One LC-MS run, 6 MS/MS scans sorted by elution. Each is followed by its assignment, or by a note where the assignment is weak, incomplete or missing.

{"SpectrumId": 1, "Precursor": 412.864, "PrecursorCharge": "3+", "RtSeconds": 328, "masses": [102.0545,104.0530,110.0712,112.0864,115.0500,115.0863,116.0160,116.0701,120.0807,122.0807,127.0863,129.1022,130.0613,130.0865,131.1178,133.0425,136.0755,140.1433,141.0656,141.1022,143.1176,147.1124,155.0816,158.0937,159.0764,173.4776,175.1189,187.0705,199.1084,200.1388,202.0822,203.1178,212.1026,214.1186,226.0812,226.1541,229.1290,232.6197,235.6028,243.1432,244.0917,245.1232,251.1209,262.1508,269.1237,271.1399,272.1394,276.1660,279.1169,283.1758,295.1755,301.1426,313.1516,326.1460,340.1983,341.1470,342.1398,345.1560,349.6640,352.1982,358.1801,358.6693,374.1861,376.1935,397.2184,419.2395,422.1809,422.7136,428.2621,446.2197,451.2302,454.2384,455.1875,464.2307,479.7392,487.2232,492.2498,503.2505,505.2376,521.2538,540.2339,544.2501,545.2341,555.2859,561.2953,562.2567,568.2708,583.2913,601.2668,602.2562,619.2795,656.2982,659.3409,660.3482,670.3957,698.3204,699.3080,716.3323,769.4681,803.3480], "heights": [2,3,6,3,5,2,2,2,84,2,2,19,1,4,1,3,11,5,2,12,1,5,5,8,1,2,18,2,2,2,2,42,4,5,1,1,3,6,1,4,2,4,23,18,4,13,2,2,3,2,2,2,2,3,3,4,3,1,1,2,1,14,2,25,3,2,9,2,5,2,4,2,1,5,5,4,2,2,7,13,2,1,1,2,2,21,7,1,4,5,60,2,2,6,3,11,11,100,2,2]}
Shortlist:
- FMK[GG]PGGENSR	0.99
Chemical formula: C51H81N17O17S; Explained intensity: 67%; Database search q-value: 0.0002; Observed mass: 1235.570 Da
Annotated peaks:
m/z 716.3323: y7
m/z 120.0807: imm F
m/z 619.2795: y6
m/z 376.1935: y3
m/z 251.1209: a2
m/z 562.2567: y5
m/z 262.1508: y2
m/z 175.1189: y1
m/z 358.6693: y7++
m/z 521.2538: b3
m/z 698.3204: y7-H2O
m/z 699.3080: y7-NH3
m/z 158.0937: y1-NH3
m/z 505.2376: y4
m/z 115.0500: int GG
m/z 479.7392: y8++
m/z 155.0816: int PG
m/z 602.2562: y6-NH3
m/z 601.2668: y6-H2O
m/z 212.1026: int PGG
m/z 341.1470: int PGGE
m/z 245.1232: y2-NH3
m/z 487.2232: y4-H2O
m/z 279.1169: b2
m/z 104.0530: imm M
m/z 397.2184: int K[GG]PG
m/z 340.1983: int K[GG]P
m/z 112.0864: imm R-NH3
m/z 187.0705: int GE
m/z 374.1861: int MK[GG]
m/z 102.0545: imm E
m/z 244.0917: int EN
m/z 127.0863: int PG-CO
m/z 454.2384: int K[GG]PGG
m/z 301.1426: b4-NH3++
m/z 202.0822: int NS
m/z 349.6640: y7-H2O++
m/z 159.0764: int GE-CO
m/z 455.1875: int PGGEN
m/z 226.0812: int EN-H2O
m/z 358.1801: y3-H2O
m/z 544.2501: y5-H2O
m/z 545.2341: y5-NH3

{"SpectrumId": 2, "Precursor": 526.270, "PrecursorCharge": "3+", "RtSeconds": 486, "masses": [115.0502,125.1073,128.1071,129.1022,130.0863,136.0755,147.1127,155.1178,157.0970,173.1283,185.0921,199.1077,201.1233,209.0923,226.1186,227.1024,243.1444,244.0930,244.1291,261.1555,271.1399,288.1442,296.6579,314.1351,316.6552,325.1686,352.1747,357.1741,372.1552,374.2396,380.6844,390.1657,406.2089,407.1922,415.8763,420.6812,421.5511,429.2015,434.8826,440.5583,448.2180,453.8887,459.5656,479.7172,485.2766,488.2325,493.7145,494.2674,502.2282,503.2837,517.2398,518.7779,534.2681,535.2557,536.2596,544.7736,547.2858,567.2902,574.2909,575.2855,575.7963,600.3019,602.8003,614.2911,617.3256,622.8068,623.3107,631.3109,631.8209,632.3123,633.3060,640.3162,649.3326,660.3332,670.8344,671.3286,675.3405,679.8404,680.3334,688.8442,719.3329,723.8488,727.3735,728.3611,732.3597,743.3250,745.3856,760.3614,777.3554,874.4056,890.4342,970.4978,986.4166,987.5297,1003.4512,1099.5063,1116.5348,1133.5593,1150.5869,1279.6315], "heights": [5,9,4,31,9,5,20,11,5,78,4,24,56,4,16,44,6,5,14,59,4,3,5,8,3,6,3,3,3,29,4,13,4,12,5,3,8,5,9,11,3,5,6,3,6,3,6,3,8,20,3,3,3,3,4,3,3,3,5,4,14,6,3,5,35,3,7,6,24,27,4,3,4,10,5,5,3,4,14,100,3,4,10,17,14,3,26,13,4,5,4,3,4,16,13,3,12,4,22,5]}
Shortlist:
- LSPEYK[GG]QNEINK	0.99
Chemical formula: C68H109N19O24; Explained intensity: 71%; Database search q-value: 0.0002; Observed mass: 1575.788 Da
Annotated peaks:
m/z 688.8442: y10++
m/z 173.1283: a2
m/z 261.1555: y2
m/z 201.1233: b2
m/z 227.1024: int PE
m/z 617.3256: y5
m/z 129.1022: y1-H2O
m/z 374.2396: y3
m/z 745.3856: y6
m/z 199.1077: int PE-CO
m/z 1150.5869: y8
m/z 147.1127: y1
m/z 503.2837: y4
m/z 728.3611: y6-NH3
m/z 987.5297: y7
m/z 244.1291: y2-NH3
m/z 680.3334: y10-NH3++
m/z 575.7963: y8++
m/z 732.3597: y11++
m/z 760.3614: int PEYK[GG]Q
m/z 390.1657: int PEY
m/z 727.3735: y6-H2O
m/z 130.0863: y1-NH3
m/z 314.1351: int SPE
m/z 631.3109: y9-H2O++
m/z 459.5656: y10+++
m/z 485.2766: y4-H2O
m/z 600.3019: y5-NH3
m/z 243.1444: y2-H2O
m/z 136.0755: imm Y
m/z 1279.6315: y9
m/z 874.4056: int PEYK[GG]QN
m/z 244.0930: int NE
m/z 157.0970: int SP-CO
m/z 614.2911: int K[GG]QNE
m/z 679.8404: y10-H2O++
m/z 185.0921: int SP
m/z 209.0923: int PE-H2O
m/z 1133.5593: y8-NH3
m/z 406.2089: int YK[GG]
m/z 723.8488: y11-NH3++
m/z 357.1741: int NEI
m/z 534.2681: int YK[GG]Q
m/z 372.1552: int PEY-H2O
m/z 494.2674: y7++
m/z 970.4978: y7-NH3
m/z 640.3162: y9++

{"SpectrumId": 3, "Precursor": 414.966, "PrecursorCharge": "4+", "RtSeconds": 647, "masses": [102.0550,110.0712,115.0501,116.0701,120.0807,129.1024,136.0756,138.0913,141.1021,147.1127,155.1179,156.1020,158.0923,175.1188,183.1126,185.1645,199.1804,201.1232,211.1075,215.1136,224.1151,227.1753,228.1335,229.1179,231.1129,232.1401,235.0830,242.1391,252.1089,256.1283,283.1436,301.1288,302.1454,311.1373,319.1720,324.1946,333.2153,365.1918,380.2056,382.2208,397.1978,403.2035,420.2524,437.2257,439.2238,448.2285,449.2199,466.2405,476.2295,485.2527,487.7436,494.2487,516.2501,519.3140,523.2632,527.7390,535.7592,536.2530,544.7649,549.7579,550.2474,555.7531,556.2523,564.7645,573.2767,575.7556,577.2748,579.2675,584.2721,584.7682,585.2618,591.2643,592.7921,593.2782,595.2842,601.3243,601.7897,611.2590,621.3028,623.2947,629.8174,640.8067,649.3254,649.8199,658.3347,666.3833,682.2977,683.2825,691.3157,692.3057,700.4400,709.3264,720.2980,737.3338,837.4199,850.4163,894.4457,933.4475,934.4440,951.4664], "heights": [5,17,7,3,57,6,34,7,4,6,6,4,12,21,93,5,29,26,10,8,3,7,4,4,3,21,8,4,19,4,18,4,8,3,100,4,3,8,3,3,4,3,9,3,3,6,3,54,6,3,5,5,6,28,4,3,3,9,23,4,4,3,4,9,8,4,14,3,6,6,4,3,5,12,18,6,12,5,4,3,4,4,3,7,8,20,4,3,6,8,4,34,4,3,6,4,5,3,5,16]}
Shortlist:
- EVLLNHK[GG]NEFSGR	0.99
Chemical formula: C71H113N23O23; Explained intensity: 58%; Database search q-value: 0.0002; Observed mass: 1655.835 Da
Annotated peaks:
m/z 319.1720: y3
m/z 120.0807: imm F
m/z 466.2405: y4
m/z 709.3264: y6
m/z 199.1804: int LL-CO
m/z 201.1232: a2
m/z 544.7649: y8++
m/z 232.1401: y2
m/z 175.1188: y1
m/z 252.1089: int NH
m/z 595.2842: y5
m/z 110.0712: imm H
m/z 951.4664: y7
m/z 577.2748: y5-H2O
m/z 593.2782: y9-NH3++
m/z 601.7897: y9++
m/z 158.0923: y1-NH3
m/z 211.1075: b2-H2O
m/z 536.2530: y8-NH3++
m/z 658.3347: y10++
m/z 365.1918: int LNH
m/z 302.1454: y3-NH3
m/z 215.1136: y2-NH3
m/z 692.3057: y6-NH3
m/z 227.1753: int LL
m/z 649.8199: y10-NH3++
m/z 691.3157: y6-H2O
m/z 448.2285: y4-H2O
m/z 102.0550: a1
m/z 934.4440: y7-NH3
m/z 494.2487: int NHK[GG]
m/z 324.1946: b3-H2O
m/z 229.1179: b2
m/z 228.1335: int LN
m/z 224.1151: int NH-CO
m/z 439.2238: y10+++
m/z 380.2056: int HK[GG]
m/z 535.7592: y8-H2O++
m/z 933.4475: y7-H2O
m/z 649.3254: y10-H2O++
Likely interfering peptide: YFVSSVK (2+, m/z 415.23): y1 147.1127, b2 311.1373, y3 333.2153, y5 519.3140, b5 584.2721, y6 666.3833

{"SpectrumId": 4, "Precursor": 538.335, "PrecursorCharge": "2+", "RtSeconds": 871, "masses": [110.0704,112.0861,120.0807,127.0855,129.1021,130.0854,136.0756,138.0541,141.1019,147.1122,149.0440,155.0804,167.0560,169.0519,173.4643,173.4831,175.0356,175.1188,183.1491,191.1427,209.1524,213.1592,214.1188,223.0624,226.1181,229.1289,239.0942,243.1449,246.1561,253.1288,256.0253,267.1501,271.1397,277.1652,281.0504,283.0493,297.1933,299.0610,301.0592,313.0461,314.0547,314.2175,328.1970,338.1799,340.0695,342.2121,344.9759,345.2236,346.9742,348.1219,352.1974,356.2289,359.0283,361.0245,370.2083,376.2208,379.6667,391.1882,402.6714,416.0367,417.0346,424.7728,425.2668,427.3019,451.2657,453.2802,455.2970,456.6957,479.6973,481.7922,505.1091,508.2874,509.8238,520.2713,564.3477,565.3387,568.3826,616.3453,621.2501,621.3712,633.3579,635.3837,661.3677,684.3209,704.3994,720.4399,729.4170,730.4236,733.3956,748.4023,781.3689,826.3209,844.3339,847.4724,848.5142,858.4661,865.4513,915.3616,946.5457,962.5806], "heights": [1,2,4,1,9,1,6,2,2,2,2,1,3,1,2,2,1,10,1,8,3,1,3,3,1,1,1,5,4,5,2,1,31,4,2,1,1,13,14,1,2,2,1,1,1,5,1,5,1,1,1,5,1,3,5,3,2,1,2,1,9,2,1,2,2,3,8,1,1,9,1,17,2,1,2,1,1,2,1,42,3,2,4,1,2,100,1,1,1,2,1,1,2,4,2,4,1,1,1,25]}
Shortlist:
- IK[GG]VIYVAR	0.99
Chemical formula: C50H86N14O12; Explained intensity: 52%; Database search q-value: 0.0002; Observed mass: 1074.655 Da
Annotated peaks:
m/z 720.4399: y6
m/z 621.3712: y5
m/z 962.5806: y7
m/z 508.2874: y4
m/z 175.1188: y1
m/z 481.7922: y7++
m/z 455.2970: b3
m/z 136.0756: imm Y
m/z 345.2236: y3
m/z 342.2121: int K[GG]V
m/z 356.2289: b2
m/z 246.1561: y2
m/z 376.2208: int VIY
m/z 314.2175: int K[GG]V-CO
m/z 112.0861: imm R-NH3
m/z 427.3019: a3
m/z 229.1289: y2-NH3
m/z 568.3826: b4
m/z 213.1592: int VI
m/z 328.1970: y3-NH3

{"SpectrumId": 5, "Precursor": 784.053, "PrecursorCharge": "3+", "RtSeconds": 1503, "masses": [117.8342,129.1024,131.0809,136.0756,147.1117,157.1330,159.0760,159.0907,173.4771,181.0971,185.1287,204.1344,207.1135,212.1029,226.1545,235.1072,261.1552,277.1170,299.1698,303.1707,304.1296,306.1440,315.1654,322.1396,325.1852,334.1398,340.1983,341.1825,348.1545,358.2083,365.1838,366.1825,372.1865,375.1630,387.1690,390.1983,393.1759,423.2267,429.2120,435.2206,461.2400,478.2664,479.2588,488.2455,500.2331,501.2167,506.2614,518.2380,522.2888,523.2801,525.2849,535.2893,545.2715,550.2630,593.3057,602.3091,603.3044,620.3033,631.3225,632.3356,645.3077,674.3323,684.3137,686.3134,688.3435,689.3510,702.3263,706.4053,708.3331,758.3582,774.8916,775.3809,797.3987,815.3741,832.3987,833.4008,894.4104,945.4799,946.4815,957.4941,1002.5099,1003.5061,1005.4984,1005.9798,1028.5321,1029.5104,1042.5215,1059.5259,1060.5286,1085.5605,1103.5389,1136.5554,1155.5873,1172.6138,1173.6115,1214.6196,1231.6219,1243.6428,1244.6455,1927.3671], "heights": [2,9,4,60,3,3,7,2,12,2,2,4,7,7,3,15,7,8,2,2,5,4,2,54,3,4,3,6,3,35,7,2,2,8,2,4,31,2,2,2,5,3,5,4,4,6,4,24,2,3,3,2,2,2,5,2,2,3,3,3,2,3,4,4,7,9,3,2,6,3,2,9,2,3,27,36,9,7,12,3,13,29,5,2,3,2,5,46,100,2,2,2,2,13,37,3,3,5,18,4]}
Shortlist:
- KPPIDVYSGAGEK[GG]WDNFQGK	0.75
- K[GG]PPIDVYSGAGEKWDNFQGK	0.15
The peaks do not settle the modification site.
Observed mass: 2349.137 Da
Annotated peaks (best match):
m/z 136.0756: imm Y
m/z 894.4104: y7
m/z 129.1024: y1-H2O
m/z 708.3331: y6
m/z 593.3057: y5
m/z 479.2588: y4
m/z 204.1344: y2
m/z 506.2614: b10-NH3++
m/z 1028.5321: b10
m/z 147.1117: y1
m/z 957.4941: b9
m/z 226.1545: b2
m/z 1214.6196: b12
m/z 1136.5554: y8
m/z 1005.9798: y17-NH3++
m/z 315.1654: y3-NH3
m/z 1085.5605: b11
m/z 159.0907: imm W
Likely interfering peptide: SAYALGGLGSGIC[Carbamidomethyl]PNK (2+, m/z 782.89): b2 159.0760, y2 261.1552, b3 322.1396, y3 358.2083, b4 393.1759, y4 518.2380, b7 620.3033, y5 631.3225, y6 688.3435, y7 775.3809, y8 832.3987, y9 945.4799, y11 1059.5259, y12 1172.6138, y13 1243.6428

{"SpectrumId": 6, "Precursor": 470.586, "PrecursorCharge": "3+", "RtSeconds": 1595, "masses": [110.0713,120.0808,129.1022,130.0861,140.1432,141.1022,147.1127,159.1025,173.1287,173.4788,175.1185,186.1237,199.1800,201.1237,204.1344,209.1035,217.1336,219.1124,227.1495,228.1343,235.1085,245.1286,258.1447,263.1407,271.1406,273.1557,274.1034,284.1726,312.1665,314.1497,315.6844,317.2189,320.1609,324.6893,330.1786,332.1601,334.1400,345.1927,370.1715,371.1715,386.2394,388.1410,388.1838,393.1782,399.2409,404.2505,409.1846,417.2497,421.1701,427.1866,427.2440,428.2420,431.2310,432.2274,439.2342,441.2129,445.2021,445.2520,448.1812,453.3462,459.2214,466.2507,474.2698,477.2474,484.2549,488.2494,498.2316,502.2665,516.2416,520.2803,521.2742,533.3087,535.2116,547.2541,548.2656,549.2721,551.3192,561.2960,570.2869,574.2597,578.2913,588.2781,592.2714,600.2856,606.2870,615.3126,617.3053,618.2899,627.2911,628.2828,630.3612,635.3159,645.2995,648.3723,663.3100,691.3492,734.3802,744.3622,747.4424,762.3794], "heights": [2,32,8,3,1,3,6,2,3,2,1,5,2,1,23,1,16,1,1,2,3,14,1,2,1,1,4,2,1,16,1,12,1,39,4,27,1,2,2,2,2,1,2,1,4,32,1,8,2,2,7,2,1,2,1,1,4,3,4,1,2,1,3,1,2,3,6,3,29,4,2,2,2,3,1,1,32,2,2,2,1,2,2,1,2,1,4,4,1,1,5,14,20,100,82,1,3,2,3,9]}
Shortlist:
- K[GG]SDAFVPFSIGK	0.99
Chemical formula: C65H100N16O19; Explained intensity: 80%; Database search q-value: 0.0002; Observed mass: 1408.736 Da
Annotated peaks:
m/z 648.3723: y6
m/z 663.3100: b5
m/z 324.6893: y6++
m/z 551.3192: y5
m/z 120.0808: imm F
m/z 404.2505: y4
m/z 516.2416: b4
m/z 332.1601: b5++
m/z 204.1344: y2
m/z 645.2995: b5-H2O
m/z 217.1336: int PF-CO
m/z 245.1286: int PF
m/z 635.3159: a5
m/z 317.2189: y3
m/z 762.3794: b6
m/z 129.1022: y1-H2O
m/z 147.1127: y1
m/z 498.2316: b4-H2O
m/z 630.3612: y6-H2O
m/z 186.1237: y2-H2O
m/z 445.2021: b3
m/z 330.1786: b2
m/z 274.1034: int SDA
m/z 747.4424: y7
m/z 173.1287: int SI-CO
m/z 130.0861: y1-NH3
m/z 734.3802: a6
m/z 235.1085: int FS
m/z 488.2494: a4
m/z 502.2665: int PFSIG
m/z 474.2698: y9-H2O++
m/z 744.3622: b6-H2O
m/z 421.1701: int SDAF
m/z 533.3087: y5-H2O
m/z 386.2394: y4-H2O
m/z 201.1237: int SI
m/z 312.1665: b2-H2O
m/z 219.1124: int AF
m/z 315.6844: y6-H2O++
m/z 258.1447: int SIG
m/z 431.2310: int VPFS
m/z 334.1400: int DAF

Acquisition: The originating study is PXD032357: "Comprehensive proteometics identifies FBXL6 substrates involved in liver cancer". Sample organism: Mus musculus. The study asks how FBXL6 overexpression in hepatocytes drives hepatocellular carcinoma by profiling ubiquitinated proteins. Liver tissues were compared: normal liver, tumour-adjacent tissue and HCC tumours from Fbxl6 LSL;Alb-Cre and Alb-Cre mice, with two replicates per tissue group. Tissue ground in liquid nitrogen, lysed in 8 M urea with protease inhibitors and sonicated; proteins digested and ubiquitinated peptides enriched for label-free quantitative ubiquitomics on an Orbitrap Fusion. The sample: material: liver tissue; health: tumour-adjacent tissue. Digestion: trypsin. Setup: Orbitrap Fusion, HCD.